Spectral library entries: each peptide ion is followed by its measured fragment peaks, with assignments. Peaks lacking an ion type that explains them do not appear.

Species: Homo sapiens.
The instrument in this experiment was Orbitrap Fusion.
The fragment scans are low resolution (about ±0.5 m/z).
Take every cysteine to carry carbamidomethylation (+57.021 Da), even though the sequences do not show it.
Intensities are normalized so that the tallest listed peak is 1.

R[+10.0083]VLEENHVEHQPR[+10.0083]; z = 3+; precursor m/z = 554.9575
[167.05,0.072] y1-H2O+
[185.07,0.172] y1+
[264.10,0.099] y2-H2O+
[266.10,0.080] b2+
[274.30,0.075] y4++
[282.14,0.208] y2+
[393.16,0.079] y3-NH3+
[410.26,0.134] y3+
[435.90,0.208] b7-H2O++
[444.80,0.621] b7++
[456.63,0.167] y7++
[480.26,0.120] a4+
[508.27,0.137] b4+
[513.94,0.077] y8++
[547.28,0.529] y4+
[548.44,0.150] y4+ isotope
[558.89,0.138] b9++
[609.32,0.094] a5+
[637.39,0.268] b5+
[638.29,0.109] b5+ isotope
[676.33,1.000] y5+
[677.34,0.344] y5+ isotope
[733.37,0.081] b6-H2O+
[751.40,0.873] b6+
[752.36,0.469] b6+ isotope
[775.36,0.518] y6+
[776.32,0.214] y6+ isotope
[871.43,0.091] b7-NH3+
[888.39,0.196] b7+
[889.41,0.085] b7+ isotope
Confidence: firm

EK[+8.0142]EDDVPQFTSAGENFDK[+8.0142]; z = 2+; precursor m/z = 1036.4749
[248.12,0.284] b2-H2O+
[266.18,0.103] b2+
[270.15,0.111] y2+
[377.18,0.111] b3-H2O+
[417.26,0.089] y3+
[492.18,0.160] b4-H2O+
[510.27,0.109] b4+
[531.24,0.115] y4+
[607.26,0.170] b5-H2O+
[625.25,0.121] b5+
[660.31,0.121] y5+
[696.32,0.097] a6+
[706.31,0.208] b6-H2O+
[717.31,0.183] y6+
[724.31,0.141] b6+
[788.31,0.107] y7+
[875.38,0.160] y8+
[976.41,0.177] y9+
[1123.54,0.346] y10+
[1124.50,0.156] y10+ isotope
[1348.52,1.000] y12+
[1349.54,0.569] y12+ isotope
[1447.61,0.093] y13+
[1562.62,0.105] y14+
Confidence: firm

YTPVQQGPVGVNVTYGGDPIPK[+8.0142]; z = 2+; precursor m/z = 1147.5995
[234.14,0.159] y2-H2O+
[237.15,0.086] a2+
[252.18,1.000] y2+
[344.17,0.115] b3-H2O+
[433.24,0.081] a4+
[461.27,0.137] b4+
[462.30,0.670] y4+
[463.32,0.127] y4+ isotope
[589.31,0.083] b5+
[634.31,0.098] y6+
[689.43,0.077] a6+
[691.39,0.204] y7+
[699.39,0.090] b6-H2O+
[717.41,0.095] b6+
[845.42,0.076] y17-NH3++
[854.45,0.139] y8+
[908.62,0.089] y18-H2O++
[955.52,0.273] y9+
[956.49,0.133] y9+ isotope
[1015.77,0.258] y20++
[1054.53,0.105] y10+
[1168.56,0.324] y11+
[1169.55,0.208] y11+ isotope
[1267.59,0.094] y12+
[1268.59,0.095] y12+ isotope
[1324.66,0.402] y13+
[1325.66,0.279] y13+ isotope
[1520.71,0.282] y15+
[1521.75,0.310] y15+ isotope
[1577.74,0.474] y16+
[1578.73,0.460] y16+ isotope
[1705.80,0.088] y17+
Confidence: firm